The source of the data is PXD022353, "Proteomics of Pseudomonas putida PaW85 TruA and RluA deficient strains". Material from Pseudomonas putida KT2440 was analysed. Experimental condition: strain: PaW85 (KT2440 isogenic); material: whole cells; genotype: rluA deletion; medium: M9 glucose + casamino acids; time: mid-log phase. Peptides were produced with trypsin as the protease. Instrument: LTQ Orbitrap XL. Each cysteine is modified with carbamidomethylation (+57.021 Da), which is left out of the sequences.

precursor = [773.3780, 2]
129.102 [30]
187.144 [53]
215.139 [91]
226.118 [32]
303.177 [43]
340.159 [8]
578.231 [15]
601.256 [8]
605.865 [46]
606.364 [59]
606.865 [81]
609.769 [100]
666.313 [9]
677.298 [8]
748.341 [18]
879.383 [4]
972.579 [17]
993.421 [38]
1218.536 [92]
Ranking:
#1 TLLPQNMAVCDQR, firm, 99%
Chemical formula: C63H108N20O21S2; Monoisotopic mass: 1544.7439 Da; Error: -1.6 ppm; Share of listed intensity explained: 69%; Cleavages seen: 8 of 12; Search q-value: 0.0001; Measured neutral mass: 1544.741 Da
Fragment matches:
187.14,a2+
215.14,b2+
226.12,internal-PQ
303.18,y2+
340.16,internal-PQN
578.23,y4+
601.26,y10-NH3++
609.77,y10++
666.31,y11++
677.30,y5+
748.34,y6+
879.38,y7+
993.42,y8+
1218.54,y10+